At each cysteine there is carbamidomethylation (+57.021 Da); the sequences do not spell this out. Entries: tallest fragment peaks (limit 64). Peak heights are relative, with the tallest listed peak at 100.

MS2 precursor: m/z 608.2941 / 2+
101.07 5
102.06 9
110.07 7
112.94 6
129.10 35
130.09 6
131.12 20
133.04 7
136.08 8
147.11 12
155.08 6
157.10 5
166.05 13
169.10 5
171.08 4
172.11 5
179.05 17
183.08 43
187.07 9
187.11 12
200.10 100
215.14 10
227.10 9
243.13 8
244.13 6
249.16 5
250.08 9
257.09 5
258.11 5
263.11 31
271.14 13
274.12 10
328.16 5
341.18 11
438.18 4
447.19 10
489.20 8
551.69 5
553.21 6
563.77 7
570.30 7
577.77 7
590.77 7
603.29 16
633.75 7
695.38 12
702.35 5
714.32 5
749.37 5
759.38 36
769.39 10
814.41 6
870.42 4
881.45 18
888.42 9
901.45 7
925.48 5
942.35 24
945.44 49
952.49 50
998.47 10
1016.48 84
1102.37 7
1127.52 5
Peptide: AQAGEGVRPSPM[Oxidation]
Confidence in the match: 98%
Modified residues: oxidation on M12 | Calculated monoisotopic mass: 1214.5714 Da | Error: +1.9 ppm | Backbone bonds with an ion: 9 of 11 | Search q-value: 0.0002 | Species: Homo sapiens | Order taken from the database: A1-Q2, P9-S10
What each peak is: 166.05 is y1 +M[Oxidation] | 263.11 is y2 +P | 447.19 is y4 +PS | 603.29 is y5 +R | 702.35 is y6 +V | 759.38 is y7 +G | 888.42 is y8 +E | 945.44 is y9 +G | 1016.48 is y10 +A | 200.10 is b2 +AQ | 271.14 is b3 +A | 328.16 is b4 +G | 769.39 is b8 | 695.38 is y7-CH4SO | 870.42 is y8-H2O | 881.45 is y9-CH4SO | 952.49 is y10-CH4SO | 998.47 is y10-H2O | 1127.52 is y11-NH3 | 563.77 is y11-H2O^2+ | 183.08 is b2-NH3 | 172.11 is a2 | 129.10 is GV-CO internal | 157.10 is GV internal | 187.07 is GE internal | 258.11 is AGE internal | 101.07 is immonium Q | 102.06 is immonium E

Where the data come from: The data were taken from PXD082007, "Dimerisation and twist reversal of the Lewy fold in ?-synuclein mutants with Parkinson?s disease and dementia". Sampled organism(s): Homo sapiens. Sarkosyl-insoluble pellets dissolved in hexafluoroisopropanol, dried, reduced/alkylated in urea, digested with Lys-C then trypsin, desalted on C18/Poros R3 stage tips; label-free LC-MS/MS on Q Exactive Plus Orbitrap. Recorded for this sample: material: brain; extract: sarkosyl-insoluble fraction; method: label-free LC-MS/MS, Q Exactive Plus. The protease used was trypsin. Fragmentation = HCD.